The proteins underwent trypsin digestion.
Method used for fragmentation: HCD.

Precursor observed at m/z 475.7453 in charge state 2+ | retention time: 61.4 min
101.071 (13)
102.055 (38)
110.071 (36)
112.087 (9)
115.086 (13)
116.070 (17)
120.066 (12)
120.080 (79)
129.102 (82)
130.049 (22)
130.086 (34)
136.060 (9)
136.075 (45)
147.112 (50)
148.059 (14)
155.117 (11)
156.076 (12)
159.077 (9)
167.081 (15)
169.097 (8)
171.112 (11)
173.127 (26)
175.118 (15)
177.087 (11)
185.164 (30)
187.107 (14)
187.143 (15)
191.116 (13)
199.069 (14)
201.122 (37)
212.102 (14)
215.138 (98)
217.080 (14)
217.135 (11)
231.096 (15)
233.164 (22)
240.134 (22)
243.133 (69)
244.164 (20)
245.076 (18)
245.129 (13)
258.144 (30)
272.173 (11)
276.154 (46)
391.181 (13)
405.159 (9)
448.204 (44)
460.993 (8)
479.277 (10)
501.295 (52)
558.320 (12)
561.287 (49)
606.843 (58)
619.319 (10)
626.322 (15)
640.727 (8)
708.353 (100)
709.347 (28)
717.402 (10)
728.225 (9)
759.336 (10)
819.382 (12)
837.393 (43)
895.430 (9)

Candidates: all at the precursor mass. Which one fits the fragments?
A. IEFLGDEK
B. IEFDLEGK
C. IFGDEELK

A.

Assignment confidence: 0.99
Fragment annotation:
- 708.35: y6
- 215.14: a2
- 129.10: y1-H2O
- 120.08: immonium F
- 243.13: b2
- 147.11: y1
- 561.29: y5
- 276.15: y2
- 448.20: y4
- 837.39: y7
- 102.06: immonium E
- 130.09: y1-NH3
- 258.14: y2-H2O
- 245.08: internal DE
- 217.08: internal DE-CO
- 391.18: y3
- 819.38: y7-H2O
- 171.11: internal LG